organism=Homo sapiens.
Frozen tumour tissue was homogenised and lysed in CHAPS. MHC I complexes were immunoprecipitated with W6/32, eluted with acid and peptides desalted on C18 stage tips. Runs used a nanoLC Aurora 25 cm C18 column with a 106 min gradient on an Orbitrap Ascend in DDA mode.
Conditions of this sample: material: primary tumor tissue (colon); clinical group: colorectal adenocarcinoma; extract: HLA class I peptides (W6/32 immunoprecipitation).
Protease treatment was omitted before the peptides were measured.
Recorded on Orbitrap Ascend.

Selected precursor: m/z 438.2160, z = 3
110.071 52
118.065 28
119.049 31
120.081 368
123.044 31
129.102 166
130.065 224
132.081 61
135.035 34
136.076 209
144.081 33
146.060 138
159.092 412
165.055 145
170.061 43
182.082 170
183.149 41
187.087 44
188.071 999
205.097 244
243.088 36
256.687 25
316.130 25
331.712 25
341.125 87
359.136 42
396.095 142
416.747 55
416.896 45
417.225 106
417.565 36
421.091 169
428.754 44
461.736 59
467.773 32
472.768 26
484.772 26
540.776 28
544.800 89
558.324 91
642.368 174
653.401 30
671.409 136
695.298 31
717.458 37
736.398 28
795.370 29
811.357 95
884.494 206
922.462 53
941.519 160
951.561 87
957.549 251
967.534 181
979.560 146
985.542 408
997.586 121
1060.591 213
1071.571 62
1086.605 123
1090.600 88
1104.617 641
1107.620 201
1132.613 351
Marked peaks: 205.097 is y1 +W | 736.398 is b6 | 922.462 is b8 +GE | 461.736 is b8++ | 187.087 is y1-H2O | 110.071 is immonium H | 159.092 is immonium W
First choice: KVLEEHGEWW (90%)
Mods: none; Molecular formula: C62H85N15O17; Monoisotopic mass: 1311.6248 Da; Error: +1.1 ppm; Intensity explained: 10%; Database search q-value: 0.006; Source protein: Tyrosine-protein kinase Lyn (LYN, P07948); Residues: 91-100; Observed mass: 1311.626 Da; Order not fixed by the main ion series: K1-H6, G7-E8